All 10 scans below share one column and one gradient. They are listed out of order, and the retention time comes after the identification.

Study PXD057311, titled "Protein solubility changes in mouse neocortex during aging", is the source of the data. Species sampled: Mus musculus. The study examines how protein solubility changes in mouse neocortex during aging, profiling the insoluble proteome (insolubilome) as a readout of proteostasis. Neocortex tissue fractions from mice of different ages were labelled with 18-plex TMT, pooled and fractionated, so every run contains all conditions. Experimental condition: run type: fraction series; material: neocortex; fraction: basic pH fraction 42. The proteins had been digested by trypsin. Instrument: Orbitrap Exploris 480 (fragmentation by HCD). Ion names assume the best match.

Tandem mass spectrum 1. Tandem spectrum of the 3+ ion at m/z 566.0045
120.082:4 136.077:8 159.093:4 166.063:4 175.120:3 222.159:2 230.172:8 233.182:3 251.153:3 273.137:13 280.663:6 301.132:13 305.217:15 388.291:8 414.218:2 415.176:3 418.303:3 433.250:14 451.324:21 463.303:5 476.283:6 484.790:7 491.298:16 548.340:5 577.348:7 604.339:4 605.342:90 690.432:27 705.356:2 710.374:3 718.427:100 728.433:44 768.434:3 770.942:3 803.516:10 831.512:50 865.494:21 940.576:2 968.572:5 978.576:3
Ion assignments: y1 (451.324), y3 (728.433), y4 (865.494), y4++ (433.250), y5 (978.576), b1 (491.298), b2 (605.342), b3 (718.427), b4 (831.512), b5 (968.572), b5++ (484.790), y2-NH3 (548.340), a1 (463.303), a2 (577.348), a3 (690.432), a4 (803.516), a5 (940.576), int IH (251.153), int HY-CO (273.137), int HY (301.132), int IHY (414.218), int HYN (415.176), immonium Y (136.077), immonium W (159.093), cleaved tag (305.217)
Match: (tmtpro)-WNLIHYNK(tmtpro) 0.99
Retention time: 87.6 min

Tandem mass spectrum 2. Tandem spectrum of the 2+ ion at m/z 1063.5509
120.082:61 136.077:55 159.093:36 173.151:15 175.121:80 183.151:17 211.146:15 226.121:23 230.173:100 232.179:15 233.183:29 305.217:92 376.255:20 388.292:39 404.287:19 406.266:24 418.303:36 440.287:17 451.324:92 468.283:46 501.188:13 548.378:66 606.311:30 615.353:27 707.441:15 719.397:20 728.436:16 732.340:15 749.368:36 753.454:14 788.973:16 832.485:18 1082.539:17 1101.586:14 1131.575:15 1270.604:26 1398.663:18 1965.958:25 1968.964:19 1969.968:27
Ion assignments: y1 (175.121), y7 (749.368), y10 (1082.539), y12 (1270.604), y13 (1398.663), b1 (468.283), b2 (615.353), b3 (728.436), b7 (1101.586), y7-NH3 (732.340), a1 (440.287), immonium F (120.082), immonium Y (136.077), cleaved tag (305.217)
Match: (tmtpro)-YFLQGMGYIPSASMTR 0.99
Retention time: 91.8 min

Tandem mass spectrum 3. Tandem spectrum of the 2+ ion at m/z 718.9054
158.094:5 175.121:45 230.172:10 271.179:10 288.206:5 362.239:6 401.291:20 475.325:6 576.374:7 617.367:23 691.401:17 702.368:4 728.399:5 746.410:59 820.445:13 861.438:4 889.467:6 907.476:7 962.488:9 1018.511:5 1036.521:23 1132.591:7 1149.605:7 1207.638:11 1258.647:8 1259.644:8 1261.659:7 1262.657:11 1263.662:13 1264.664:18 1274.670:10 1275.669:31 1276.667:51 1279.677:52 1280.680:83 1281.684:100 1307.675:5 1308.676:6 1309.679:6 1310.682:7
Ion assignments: y1 (175.121), y2 (288.206), y3 (401.291), y5 (617.367), y6 (746.410), y7 (861.438), y8 (962.488), b1 (362.239), b2 (475.325), b3 (576.374), b4 (691.401), b5 (820.445), b6 (907.476), b7 (1036.521), b8 (1149.605), y1-NH3 (158.094), y2-NH3 (271.179), y6-H2O (728.399), b6-H2O (889.467), b7-H2O (1018.511)
Match: (tmtpro)-GLTDESEILR 0.99
Retention time: 79.0 min

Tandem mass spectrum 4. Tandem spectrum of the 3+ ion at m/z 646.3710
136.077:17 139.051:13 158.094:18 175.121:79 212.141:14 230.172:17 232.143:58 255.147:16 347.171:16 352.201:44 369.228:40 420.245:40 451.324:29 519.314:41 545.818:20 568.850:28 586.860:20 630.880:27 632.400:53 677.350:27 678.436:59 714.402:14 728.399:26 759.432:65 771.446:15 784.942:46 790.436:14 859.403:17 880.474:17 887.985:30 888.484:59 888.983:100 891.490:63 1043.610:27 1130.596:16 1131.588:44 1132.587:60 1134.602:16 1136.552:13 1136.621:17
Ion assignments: y1 (175.121), y3 (369.228), y6 (678.436), y11++ (630.880), y13++ (759.432), b1 (420.245), b3 (677.350), b4 (790.436), b10++ (728.399), b11++ (784.942), y1-NH3 (158.094), y2-NH3 (255.147), y3-NH3 (352.201), y9-NH3 (1043.610)
Match: (tmtpro)-DQELSPREPVLPPR 0.99
Retention time: 63.3 min

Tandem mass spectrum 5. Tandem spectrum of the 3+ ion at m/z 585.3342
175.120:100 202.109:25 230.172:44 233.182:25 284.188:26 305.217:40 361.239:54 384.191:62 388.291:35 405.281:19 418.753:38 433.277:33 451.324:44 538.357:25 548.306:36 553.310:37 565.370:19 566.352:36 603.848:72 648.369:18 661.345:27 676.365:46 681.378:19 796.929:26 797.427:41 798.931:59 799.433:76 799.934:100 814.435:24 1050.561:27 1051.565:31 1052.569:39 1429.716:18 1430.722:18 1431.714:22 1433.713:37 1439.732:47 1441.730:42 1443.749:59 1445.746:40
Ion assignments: y1 (451.324), y7++ (603.848), b1 (433.277), b2 (548.306), b3 (676.365), a1 (405.281), a3 (648.369), cleaved tag (305.217)
Match: (tmtpro)-QDQLFTEHK(tmtpro) 0.95
Retention time: 23.1 min

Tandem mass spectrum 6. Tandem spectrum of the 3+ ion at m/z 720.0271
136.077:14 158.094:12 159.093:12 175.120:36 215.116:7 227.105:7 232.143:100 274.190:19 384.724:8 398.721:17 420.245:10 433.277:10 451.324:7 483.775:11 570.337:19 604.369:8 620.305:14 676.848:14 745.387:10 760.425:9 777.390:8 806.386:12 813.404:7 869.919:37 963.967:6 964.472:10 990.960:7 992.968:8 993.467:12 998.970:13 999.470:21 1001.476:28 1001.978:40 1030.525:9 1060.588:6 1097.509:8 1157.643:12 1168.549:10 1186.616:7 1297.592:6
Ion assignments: y1 (175.120), y2 (232.143), y6 (620.305), y7 (806.386), y9 (1097.509), y10 (1168.549), y11 (1297.592), y15++ (869.919), b1 (420.245), b9++ (676.848), b11++ (813.404), b14++ (963.967), y1-NH3 (158.094), y2-NH3 (215.116), b4-NH3 (745.387), immonium Y (136.077), immonium W (159.093), b14++ M+1 (964.472)
Match: (tmtpro)-DGERVEAYQWSVSDGR 0.99
Retention time: 64.4 min

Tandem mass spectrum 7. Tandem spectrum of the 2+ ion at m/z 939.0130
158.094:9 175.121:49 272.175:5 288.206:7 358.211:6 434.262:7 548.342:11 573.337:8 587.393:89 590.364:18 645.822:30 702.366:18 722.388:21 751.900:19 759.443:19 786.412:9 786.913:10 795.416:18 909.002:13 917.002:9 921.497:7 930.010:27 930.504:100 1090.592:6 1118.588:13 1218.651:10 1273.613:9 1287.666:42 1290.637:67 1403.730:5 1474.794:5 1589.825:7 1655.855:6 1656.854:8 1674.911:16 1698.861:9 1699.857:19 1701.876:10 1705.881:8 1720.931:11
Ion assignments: y1 (175.121), y2 (288.206), y5 (587.393), y7 (759.443), y13 (1287.666), y14++ (722.388), b1 (434.262), b2 (590.364), b8 (1118.588), b10 (1290.637), b10++ (645.822), b11 (1403.730), b11++ (702.366), b12++ (751.900), b13 (1589.825), b13++ (795.416), y1-NH3 (158.094), y3-NH3 (358.211), b2-NH3 (573.337), b10-NH3 (1273.613), b13-H2O++ (786.412), a8 (1090.592), precursor-H2O++ (930.010), precursor-NH3++ (930.504), b13-H2O++ M+1 (786.913)
Match: (tmtpro)-ERPGSTGEGDLVSLR 0.99
Retention time: 53.0 min

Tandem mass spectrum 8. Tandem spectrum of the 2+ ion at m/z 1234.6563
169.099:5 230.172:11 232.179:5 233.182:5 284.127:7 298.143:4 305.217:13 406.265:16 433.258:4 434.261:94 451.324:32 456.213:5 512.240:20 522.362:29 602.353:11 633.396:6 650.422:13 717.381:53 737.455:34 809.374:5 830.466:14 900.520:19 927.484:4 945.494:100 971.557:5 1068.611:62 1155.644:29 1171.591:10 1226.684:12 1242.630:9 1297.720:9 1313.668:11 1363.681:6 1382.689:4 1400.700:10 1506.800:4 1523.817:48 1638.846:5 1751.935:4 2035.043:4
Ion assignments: y1 (451.324), y2 (522.362), y3 (650.422), y4 (737.455), y5 (900.520), y6 (971.557), y7 (1068.611), y8 (1155.644), y9 (1226.684), y10 (1297.720), y12 (1523.817), y13 (1638.846), y14 (1751.935), y17 (2035.043), b1 (434.261), b3 (602.353), b4 (717.381), b5 (830.466), b6 (945.494), b8 (1171.591), b9 (1242.630), b10 (1313.668), b11 (1400.700), y3-NH3 (633.396), y12-NH3 (1506.800), b6-H2O (927.484), b11-H2O (1382.689), a1 (406.265), int PA (169.099), int PAD (284.127), int PEA (298.143), int PEAAS (456.213), int PADLD (512.240), cleaved tag (305.217)
Match: (tmtpro)-EPADLDPEAASPAYSQAK(tmtpro) 0.99
Retention time: 88.5 min

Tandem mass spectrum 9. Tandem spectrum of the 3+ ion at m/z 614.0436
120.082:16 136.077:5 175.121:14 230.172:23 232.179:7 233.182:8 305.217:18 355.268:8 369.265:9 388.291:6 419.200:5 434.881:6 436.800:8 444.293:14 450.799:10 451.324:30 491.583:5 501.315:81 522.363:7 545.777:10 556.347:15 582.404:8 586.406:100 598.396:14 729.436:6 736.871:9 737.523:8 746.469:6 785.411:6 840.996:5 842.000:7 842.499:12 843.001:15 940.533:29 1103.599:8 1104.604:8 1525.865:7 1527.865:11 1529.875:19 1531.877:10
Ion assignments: y1 (451.324), y2 (598.396), y3 (729.436), y5 (940.533), y6 (1103.599), b1 (737.523), b1++ (369.265), b2++ (450.799), b4++ (556.347), immonium F (120.082), immonium Y (136.077), cleaved tag (305.217), y6 M+1 (1104.604)
Match: (tmtpro)-K(tmtpro)YPNMFK(tmtpro) 0.99
Retention time: 69.2 min

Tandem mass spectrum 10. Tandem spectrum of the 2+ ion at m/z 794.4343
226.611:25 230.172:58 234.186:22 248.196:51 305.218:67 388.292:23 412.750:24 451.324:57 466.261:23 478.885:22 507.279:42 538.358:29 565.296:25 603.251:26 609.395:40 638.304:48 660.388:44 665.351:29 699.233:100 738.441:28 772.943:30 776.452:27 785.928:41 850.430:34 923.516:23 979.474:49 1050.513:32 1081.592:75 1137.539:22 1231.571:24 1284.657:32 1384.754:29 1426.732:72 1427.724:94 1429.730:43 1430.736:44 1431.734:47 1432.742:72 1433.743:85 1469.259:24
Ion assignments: y1 (451.324), y2 (538.358), y3 (609.395), y4 (738.441), y6 (923.516), y8 (1081.592), b2 (507.279), b4 (665.351), b6 (850.430), b7 (979.474), b8 (1050.513), b9 (1137.539), precursor-NH3++ (785.928), cleaved tag (305.218)
Match: (tmtpro)-SDGTGQEASK(tmtpro) 0.99
Retention time: 18.7 min